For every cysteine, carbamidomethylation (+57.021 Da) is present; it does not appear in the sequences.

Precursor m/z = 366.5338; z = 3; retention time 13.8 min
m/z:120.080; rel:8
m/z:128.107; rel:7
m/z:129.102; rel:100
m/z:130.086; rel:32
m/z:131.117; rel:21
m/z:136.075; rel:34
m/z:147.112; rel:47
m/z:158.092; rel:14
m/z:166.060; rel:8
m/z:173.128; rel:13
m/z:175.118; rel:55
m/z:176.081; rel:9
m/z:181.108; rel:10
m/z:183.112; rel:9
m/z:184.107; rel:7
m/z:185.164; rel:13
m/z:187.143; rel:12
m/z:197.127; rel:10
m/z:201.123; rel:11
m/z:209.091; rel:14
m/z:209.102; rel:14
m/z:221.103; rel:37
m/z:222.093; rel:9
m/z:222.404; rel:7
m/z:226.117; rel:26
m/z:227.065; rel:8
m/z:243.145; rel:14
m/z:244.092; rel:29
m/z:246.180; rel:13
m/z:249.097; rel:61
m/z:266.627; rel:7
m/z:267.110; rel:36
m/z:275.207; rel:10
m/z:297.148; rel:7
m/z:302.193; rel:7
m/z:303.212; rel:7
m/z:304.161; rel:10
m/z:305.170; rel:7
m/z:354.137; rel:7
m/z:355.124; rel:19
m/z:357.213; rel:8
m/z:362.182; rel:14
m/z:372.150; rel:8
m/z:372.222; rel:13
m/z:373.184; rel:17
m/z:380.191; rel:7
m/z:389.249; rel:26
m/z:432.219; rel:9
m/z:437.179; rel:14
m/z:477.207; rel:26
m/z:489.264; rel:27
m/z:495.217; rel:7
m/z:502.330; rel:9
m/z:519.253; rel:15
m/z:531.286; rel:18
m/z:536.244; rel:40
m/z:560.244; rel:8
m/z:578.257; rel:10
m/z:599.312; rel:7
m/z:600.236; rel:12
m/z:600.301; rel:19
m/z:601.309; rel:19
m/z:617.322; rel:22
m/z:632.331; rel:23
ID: EHLDTLNKK
Confidence in the match: very strong
PTMs: none
Monoisotopic mass: 1096.5877 Da
Intensity explained: 35%
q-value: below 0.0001
Neutral mass: 1096.580 Da
Residues the ladder does not order: E1-H2
Fragment matches: 129.10 is y1-H2O, 130.09 is y1-NH3, 147.11 is y1, 249.10 is b2-H2O, 267.11 is b2, 275.21 is y2, 302.19 is y5++, 362.18 is b3-H2O, 372.22 is y3-NH3, 380.19 is b3, 389.25 is y3, 477.21 is b4-H2O, 495.22 is b4, 502.33 is y4, 578.26 is b5-H2O

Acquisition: Origin (species): Mus musculus. Conditions of this sample: material: male germ cells; fraction: fraction 1. Enzyme: trypsin. MS instrument: Q Exactive HF | fragmentation: HCD.